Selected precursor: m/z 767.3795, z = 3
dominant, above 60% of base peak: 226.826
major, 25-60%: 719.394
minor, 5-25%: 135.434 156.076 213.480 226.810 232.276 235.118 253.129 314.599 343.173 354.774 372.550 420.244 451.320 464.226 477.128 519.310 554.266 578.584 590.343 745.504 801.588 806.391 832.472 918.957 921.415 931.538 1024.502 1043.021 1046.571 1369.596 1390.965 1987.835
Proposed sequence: (tmtpro)-DVAELVDWFDARDPNPH
Probability: 0.99
PTMs: a TMTpro tag on the N-terminus
Formula: C97[13C]7H151N25[15N]2O32
Calculated mass: 2299.1194 Da
Share of listed intensity explained: 46%
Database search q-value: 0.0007
Observed mass: 2299.117 Da
Interpreted peaks:
mz,ion
156.08,y1+
253.13,y2+
464.23,y4+
806.39,y7+
921.42,y8+
1369.60,y11+
420.24,b1+
519.31,b2+
590.34,b3+
719.39,b4+
832.47,b5+
931.54,b6+
1046.57,b7+
918.96,b13++
1024.50,b15++
235.12,y2-H2O+
343.17,internal DAR

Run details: Enzyme: trypsin. Spectra from Orbitrap Fusion Lumos.